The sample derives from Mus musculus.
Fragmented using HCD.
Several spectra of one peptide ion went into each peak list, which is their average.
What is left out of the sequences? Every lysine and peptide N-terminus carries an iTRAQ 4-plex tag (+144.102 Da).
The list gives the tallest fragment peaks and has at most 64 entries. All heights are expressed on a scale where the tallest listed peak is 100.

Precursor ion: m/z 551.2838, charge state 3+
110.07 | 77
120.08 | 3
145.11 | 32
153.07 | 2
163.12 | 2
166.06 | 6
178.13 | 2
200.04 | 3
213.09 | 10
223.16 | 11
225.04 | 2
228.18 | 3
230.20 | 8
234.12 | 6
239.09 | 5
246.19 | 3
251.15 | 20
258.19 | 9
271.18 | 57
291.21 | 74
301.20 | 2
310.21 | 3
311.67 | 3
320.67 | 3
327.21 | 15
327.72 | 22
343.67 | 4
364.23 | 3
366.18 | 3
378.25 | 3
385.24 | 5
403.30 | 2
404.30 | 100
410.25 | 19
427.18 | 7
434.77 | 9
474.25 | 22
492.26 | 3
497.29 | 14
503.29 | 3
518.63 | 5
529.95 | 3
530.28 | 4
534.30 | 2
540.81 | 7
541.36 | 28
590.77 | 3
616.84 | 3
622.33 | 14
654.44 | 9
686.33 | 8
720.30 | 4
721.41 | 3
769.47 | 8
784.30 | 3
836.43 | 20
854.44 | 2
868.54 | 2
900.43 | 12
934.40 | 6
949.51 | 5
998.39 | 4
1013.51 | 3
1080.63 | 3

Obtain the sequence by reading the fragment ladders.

The precursor ion (m/z 551.2838, charge 3+) has a neutral mass of 1650.830 Da.

y series (read from the C-terminus; start 19.018, water plus a proton):
y1 291.21: +272.19 = K(+144.10)
y2 404.30: +113.09 = L/I
y3 541.36: +137.06 = H
y4 654.44: +113.08 = L/I
y5 769.47: +115.03 = D
y6 868.54: +99.07 = V
y8 1080.63: +212.09 = a gap that fits D + P (order open)
From the last y ion to the intact peptide (MH+): 571.21 = a gap, not read here

Here is the b series, read from the N-terminus and starting from a proton (1.007):
b1 258.19: +257.18 = L/I with the terminal +144.10
b(n) 784.30: +526.11 = a gap, not read here

The complement of y 1080.63 lies 314.02 from b 258.19: a gap, not read here

So far the sequence reads L[314.02 Da][212.09 Da]VDLHLK, with masses in place of the unread parts. L = Leu or Ile.

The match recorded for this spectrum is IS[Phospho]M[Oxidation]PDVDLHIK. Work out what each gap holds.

The gap of 314.02 is S[Phospho]M[Oxidation], calculated 314.034.
The gap of 212.09 is PD, calculated 212.080.
Total: 1650.830 Da calculated, 1650.830 Da from the precursor.

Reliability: almost certain
Interpreted peaks: 110.07 imm(H); 145.11 cleaved tag; 213.09 internal-PD; 223.16 internal-LH-CO; 230.20 a1; 251.15 internal-LH; 258.19 b1; 271.18 y3(2+); 291.21 y1; 327.21 b2-H3PO4; 327.72 y4(2+); 364.23 internal-LHI; 366.18 internal-DLH; 385.24 y5(2+); 404.30 y2; 427.18 internal-PDVD; 434.77 y6(2+); 474.25 b3-H3PO4; 518.63 prec-H3PO4(3+); 529.95 prec-CH4SO(3+); 530.28 prec-CH4SO(3+)+i; 540.81 y8(2+); 541.36 y3; 654.44 y4; 686.33 b5-H3PO4; 720.30 b5-CH4SO; 769.47 y5; 784.30 b5; 868.54 y6; 900.43 b7-H3PO4; 934.40 b7-CH4SO; 1013.51 b8-H3PO4; 1080.63 y8